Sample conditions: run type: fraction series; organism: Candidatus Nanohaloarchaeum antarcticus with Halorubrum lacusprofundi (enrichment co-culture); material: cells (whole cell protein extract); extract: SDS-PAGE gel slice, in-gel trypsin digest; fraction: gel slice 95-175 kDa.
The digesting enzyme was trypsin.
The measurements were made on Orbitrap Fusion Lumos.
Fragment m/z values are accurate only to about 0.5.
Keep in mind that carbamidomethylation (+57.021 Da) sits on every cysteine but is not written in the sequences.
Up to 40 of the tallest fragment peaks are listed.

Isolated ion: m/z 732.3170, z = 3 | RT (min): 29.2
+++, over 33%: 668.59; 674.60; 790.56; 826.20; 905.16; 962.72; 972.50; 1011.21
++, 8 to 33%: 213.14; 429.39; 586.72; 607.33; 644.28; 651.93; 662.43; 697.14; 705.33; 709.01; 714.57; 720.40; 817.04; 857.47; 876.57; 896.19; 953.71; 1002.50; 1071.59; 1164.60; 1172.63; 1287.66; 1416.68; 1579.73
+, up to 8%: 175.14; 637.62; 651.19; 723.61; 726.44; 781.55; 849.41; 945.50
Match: SSPDGTAYEDTVDHLSESER
Conf.: 99%
Error: -0.3 ppm
Cleavages seen: 14 of 19
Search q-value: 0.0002
Observed mass: 2193.929 Da
Order not shown by the fragments: S16-R20
Fragment matches: {"y5": 607.33, "y6": 720.40, "y7": 857.47, "y7++": 429.39, "y8": 972.50, "y9": 1071.59, "y10": 1172.63, "y10++": 586.72, "y11": 1287.66, "y11++": 644.28, "y12": 1416.68, "y12++": 709.01, "y13": 1579.73, "y13++": 790.56, "y14++": 826.20, "y15++": 876.57, "y16++": 905.16, "y17++": 962.72, "y18+++": 674.60, "y13-H2O++": 781.55, "y14-H2O++": 817.04, "y16-H2O++": 896.19, "y17-H2O++": 953.71, "y18++ or b19++": 1011.21, "precursor-H2O+++": 726.44}